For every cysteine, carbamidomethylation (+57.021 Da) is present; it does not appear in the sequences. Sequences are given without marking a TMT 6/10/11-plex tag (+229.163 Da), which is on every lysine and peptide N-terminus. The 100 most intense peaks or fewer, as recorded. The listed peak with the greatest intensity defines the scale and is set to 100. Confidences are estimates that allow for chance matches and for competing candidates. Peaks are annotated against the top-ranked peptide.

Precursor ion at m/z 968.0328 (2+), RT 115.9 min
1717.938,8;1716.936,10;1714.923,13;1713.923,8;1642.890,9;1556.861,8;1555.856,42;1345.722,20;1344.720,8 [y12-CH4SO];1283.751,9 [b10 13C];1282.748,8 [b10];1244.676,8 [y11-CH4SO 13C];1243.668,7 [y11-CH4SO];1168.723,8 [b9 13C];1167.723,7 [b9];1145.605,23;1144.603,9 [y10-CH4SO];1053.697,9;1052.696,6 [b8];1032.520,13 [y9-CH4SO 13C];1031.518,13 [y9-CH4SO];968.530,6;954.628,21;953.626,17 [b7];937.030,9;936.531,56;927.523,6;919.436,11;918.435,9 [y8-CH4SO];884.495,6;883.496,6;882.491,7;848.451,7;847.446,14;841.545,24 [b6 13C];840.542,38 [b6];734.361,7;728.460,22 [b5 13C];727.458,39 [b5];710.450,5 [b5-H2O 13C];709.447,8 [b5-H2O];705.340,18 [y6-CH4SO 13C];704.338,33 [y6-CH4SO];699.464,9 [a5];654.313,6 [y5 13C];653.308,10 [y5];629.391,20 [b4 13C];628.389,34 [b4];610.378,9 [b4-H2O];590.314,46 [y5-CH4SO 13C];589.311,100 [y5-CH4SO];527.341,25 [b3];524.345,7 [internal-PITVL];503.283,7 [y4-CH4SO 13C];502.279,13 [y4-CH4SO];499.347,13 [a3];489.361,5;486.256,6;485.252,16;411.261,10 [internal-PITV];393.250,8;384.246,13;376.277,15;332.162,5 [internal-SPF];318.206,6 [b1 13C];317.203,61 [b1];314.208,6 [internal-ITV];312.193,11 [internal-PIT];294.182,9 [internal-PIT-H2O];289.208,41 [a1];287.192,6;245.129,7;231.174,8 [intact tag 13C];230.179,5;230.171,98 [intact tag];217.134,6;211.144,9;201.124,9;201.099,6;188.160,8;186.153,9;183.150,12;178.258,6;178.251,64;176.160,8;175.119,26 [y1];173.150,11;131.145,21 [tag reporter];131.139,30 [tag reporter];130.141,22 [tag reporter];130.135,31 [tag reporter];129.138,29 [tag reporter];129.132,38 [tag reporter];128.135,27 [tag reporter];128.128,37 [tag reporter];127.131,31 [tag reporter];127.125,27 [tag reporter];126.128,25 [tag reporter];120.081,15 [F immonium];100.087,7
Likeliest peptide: SPITVLIVDDSPFM(ox)R
Estimated confidence: very high
Competing matches: none in contention
Modified residues: oxidation on M14
Chemical formula: C84[13C]4H144N19[15N]O26S
Monoisotopic mass: 1934.0386 Da
Bonds covered: 10 of 14
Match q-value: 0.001
Protein: Protein-glutamate methylesterase/protein-glutamine glutaminase (cheB, Q24T61)
Location: 6-20
Species: Desulfitobacterium hafniense
Neutral mass: 1934.051 Da

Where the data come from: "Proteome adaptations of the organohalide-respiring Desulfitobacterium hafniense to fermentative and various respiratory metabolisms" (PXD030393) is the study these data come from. The sample was obtained from Desulfitobacterium hafniense DCB-2. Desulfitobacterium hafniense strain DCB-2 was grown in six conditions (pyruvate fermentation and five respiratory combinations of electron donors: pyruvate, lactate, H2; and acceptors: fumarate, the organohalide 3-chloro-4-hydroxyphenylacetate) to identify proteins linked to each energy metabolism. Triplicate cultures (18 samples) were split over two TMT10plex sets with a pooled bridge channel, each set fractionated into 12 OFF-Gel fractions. Enzymatic digestion was performed using trypsin. Instrument: Orbitrap Fusion Lumos, HCD.